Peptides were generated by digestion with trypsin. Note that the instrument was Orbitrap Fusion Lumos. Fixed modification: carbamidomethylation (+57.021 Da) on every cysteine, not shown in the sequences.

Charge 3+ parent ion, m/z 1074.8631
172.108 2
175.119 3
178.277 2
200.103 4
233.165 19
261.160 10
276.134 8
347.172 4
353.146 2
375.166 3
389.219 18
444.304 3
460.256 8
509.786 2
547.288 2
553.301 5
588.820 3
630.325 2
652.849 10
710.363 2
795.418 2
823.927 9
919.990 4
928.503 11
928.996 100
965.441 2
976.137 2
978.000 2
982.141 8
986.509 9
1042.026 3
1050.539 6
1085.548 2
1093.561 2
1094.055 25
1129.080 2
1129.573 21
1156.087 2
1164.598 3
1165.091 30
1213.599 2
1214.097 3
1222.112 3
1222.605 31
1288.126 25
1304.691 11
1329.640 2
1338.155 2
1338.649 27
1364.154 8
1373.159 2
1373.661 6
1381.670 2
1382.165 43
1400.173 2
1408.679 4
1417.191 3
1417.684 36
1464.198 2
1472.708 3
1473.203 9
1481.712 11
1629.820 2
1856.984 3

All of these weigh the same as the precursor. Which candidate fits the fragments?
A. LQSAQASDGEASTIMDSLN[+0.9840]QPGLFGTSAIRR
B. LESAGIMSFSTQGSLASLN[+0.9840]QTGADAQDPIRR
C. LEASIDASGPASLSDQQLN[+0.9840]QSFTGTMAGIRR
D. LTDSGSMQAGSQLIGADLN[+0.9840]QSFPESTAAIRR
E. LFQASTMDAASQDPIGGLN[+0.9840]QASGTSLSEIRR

Candidate E.

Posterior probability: 0.99
Marked peaks: y18++ = 928.996; y27++ = 1382.165; y28++ = 1417.684; y24++ = 1222.605; y23++ = 1165.091; y26++ = 1338.649; y25++ = 1288.126; y21++ = 1094.055; y22++ = 1129.573; a2 = 233.165; b3 = 389.219; y29++ = 1481.712; y12 = 1304.691; y12++ = 652.849; b2 = 261.160; y19++ = 986.509; y29-NH3++ = 1473.203; y16++ = 823.927; b4 = 460.256; int(FQ) = 276.134; y20++ = 1050.539; y27-NH3++ = 1373.661; y10++ = 553.301; int(FQA) = 347.172; y18-H2O++ = 919.990; y28-H2O++ = 1408.679; int(QA) = 200.103; y1 = 175.119; y18 = 1856.984; y24-NH3++ = 1214.097; y20-NH3++ = 1042.026; y11++ = 588.820; y29-H2O++ = 1472.708; y3 = 444.304; y15++ = 795.418; y27-H2O++ = 1373.159; y13++ = 710.363; y21-NH3++ = 1085.548; b6-H2O = 630.325; y23-H2O++ = 1156.087; y19-NH3++ = 978.000; y9++ = 509.786; y16-NH3 = 1629.820; int(QA-CO) = 172.108; b9 = 965.441; b5 = 547.288; y26-H2O++ = 1329.640; y24-H2O++ = 1213.599